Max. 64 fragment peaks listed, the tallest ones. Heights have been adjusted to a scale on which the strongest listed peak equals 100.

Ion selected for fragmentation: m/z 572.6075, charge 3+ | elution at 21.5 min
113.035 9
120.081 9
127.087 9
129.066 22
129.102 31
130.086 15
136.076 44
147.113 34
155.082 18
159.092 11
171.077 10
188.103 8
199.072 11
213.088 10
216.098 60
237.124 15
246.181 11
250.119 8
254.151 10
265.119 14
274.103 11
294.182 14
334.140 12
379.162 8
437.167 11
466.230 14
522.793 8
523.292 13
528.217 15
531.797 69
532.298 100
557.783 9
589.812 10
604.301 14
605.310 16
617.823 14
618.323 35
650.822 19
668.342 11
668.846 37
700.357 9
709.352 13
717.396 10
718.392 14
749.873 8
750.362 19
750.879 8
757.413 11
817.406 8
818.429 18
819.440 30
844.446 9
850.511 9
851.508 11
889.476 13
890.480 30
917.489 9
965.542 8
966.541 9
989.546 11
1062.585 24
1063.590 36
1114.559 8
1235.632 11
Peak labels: {"147.113": "y(1)", "294.182": "y(2)", "523.292": "y(4)", "709.352": "y(6)", "1114.559": "y(9)", "557.783": "y(9)++", "650.822": "y(10)++", "700.357": "y(11)++", "129.102": "y(1)-H2O", "130.086": "y(1)-NH3", "819.440": "y(7)-H2O", "120.081": "imm F", "136.076": "imm Y", "159.092": "imm W"}
Match: NSDVWYNKGETQFK
Confidence: confident
Could also be: none
Chemical formula: C77H110N20O25 | Monoisotopic mass: 1714.7951 Da | Error: +3.2 ppm | Explained intensity: 23% | Cleavages seen: 7 of 13 | Protein match: Uncharacterized protein (MMP0276, Q6M0J4) | Residues: 160-173 | Order taken from the database: N1-D3, Y6-K8, G9-E10, T11-Q12

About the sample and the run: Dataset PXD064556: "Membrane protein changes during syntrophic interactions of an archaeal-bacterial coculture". The study's record names Nitratidesulfovibrio vulgaris str. Hildenborough and Methanococcus maripaludis S2. Sample conditions: treatment: monoculture; material: whole cells; medium: CCMA medium, anaerobic, 37 °C; time: stationary phase. Proteolysis: trypsin. Acquisition: HCD on Orbitrap Exploris 480.